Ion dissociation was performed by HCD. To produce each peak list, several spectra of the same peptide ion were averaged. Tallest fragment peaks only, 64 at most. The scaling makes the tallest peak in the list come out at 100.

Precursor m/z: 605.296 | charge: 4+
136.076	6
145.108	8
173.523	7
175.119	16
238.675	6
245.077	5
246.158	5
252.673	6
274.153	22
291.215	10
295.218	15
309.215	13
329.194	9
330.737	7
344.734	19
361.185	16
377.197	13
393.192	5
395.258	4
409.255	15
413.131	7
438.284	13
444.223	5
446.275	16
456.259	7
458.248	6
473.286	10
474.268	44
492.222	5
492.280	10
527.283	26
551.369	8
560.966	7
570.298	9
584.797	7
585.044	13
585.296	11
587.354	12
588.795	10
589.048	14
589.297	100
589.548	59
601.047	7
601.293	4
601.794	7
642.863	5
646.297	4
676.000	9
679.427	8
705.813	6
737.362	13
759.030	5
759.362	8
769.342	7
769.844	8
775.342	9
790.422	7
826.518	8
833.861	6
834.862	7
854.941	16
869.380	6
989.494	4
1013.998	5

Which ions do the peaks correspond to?
175.12 (y1+ +R), 377.20 (y3+ +AM), 492.22 (y4+ +D), 252.67 (b2++ +(itraq4)-SK(itraq4)), 309.22 (b3++ +L), 344.73 (b4++ +A), 409.26 (b5++ +E), 473.29 (b6++ +Q), 790.42 (b11++), 527.28 (b11+++), 854.94 (b12++ +E), 570.30 (b12+++), 646.30 (y6-CH4SO+), 775.34 (y7-CH4SO+), 642.86 (b9-NH3++), 589.30 (prec-CH4SO++++), 601.05 (prec-NH3++++), 136.08 (imm(Y)), 145.11 (cleaved tag), 589.55 (prec-CH4SO++++ isotope), 601.29 (prec-NH3++++ isotope)

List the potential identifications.
(itraq4)-SK(itraq4)LAEQAERYDEM(ox)ADAMR
How sure: good, 95%

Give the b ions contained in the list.
b2, b3, b4, b5, b6, b11 and b12.

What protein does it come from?
14-3-3 protein I (14-3-3I, C0H4V6), residues 18 to 35.

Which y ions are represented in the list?
y1, y3 and y4.

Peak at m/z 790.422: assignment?
m/z: 790.422 | Ion: b11++ | Description: the first 11 residues (SKLAEQAERYD), charge 2+